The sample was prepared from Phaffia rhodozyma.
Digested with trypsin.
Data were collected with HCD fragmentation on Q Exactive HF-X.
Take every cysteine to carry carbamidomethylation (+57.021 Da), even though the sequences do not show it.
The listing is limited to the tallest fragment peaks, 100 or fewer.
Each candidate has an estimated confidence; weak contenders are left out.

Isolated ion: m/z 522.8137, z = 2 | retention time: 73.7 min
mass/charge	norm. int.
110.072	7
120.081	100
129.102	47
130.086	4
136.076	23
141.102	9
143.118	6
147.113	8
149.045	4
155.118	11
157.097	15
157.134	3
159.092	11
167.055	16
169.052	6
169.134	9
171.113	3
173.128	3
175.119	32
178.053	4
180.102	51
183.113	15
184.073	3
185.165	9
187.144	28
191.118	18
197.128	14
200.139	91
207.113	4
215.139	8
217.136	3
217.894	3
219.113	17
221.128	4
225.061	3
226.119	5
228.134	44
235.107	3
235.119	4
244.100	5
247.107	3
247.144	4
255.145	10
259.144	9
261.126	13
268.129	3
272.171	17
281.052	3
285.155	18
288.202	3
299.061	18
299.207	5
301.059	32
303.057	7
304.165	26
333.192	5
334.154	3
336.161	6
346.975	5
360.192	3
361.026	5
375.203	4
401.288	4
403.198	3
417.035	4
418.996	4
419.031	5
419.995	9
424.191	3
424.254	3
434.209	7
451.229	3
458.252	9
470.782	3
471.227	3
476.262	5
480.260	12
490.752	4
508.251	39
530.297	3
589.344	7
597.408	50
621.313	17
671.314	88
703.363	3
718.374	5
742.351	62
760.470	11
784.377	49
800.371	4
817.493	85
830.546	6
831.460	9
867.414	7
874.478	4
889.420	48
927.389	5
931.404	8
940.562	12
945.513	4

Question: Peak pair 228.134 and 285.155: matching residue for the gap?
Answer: Observed 57.021, residue mass 57.021, matched to glycine (G).

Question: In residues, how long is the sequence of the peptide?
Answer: Residues: 9.

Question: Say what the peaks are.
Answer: 175.119 y1+; 288.202 y2+; 401.288 y3+; 597.408 y5+; 299.207 y5++; 760.470 y6+; 817.493 y7+; 228.134 b2+; 285.155 b3+; 268.129 b3-NH3+; 200.139 a2+; 360.192 internal YPV; 136.076 Imm-Y

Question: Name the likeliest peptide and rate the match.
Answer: NIGYPVIIR
Probability correct: 0.98

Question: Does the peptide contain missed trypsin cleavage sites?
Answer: Missed cleavages: none.